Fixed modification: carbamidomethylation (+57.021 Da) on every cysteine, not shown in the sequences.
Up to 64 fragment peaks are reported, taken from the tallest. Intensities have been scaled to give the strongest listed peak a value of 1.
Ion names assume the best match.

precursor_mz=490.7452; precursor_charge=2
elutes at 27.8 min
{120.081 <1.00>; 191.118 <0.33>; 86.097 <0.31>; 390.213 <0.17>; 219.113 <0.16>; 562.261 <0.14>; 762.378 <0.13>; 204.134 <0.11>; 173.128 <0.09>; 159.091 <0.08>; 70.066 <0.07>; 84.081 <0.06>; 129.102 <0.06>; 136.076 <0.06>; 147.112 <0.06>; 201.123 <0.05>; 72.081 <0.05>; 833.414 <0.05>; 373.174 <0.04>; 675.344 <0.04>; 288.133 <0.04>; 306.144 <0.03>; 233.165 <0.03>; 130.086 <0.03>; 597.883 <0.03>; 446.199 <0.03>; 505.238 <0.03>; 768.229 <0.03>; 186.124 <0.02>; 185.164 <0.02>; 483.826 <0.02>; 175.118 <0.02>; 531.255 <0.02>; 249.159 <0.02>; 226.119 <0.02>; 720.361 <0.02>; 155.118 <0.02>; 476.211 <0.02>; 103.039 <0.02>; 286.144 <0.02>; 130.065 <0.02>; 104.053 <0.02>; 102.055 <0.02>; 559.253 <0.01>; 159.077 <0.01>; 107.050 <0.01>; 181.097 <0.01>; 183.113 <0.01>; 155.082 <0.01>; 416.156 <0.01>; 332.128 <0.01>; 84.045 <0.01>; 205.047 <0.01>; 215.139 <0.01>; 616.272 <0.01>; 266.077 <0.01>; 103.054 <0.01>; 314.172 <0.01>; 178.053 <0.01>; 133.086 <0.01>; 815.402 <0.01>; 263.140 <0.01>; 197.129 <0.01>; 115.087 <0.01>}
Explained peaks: 147.112 [y1] | 204.134 [y2] | 390.213 [y3] | 505.238 [y4] | 562.261 [y5] | 675.344 [y6] | 762.378 [y7] | 833.414 [y8] | 219.113 [b2] | 306.144 [b3] | 129.102 [y1-18] | 130.086 [y1-17] | 186.124 [y2-18] | 815.402 [y8-18] | 288.133 [b3-18] | 191.118 [a2] | 159.077 [int AS] | 173.128 [int SL-28] | 183.113 [int SL-18] | 201.123 [int SL] | 373.174 [int SLGD] | 416.156 [int GDWG] | 84.081 [imm K-17] | 86.097 [imm L/I] | 120.081 [imm F] | 159.091 [imm W]
What it could be: {"FASLGDWGK": "almost certain"}
PTMs: none
Formula: C46H65N11O13
Mass error: -0.5 ppm
Bond coverage: 8 of 8
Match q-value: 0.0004
Species: Plasmodium falciparum
Residues the ladder does not order: none

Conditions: Species of origin: Plasmodium falciparum 3D7. Experimental condition: treatment: Myc-Trap immunoprecipitation; extract: anti-Myc immunoprecipitate eluate. Enzymatic digestion was performed using trypsin. Acquired on Q Exactive HF with HCD.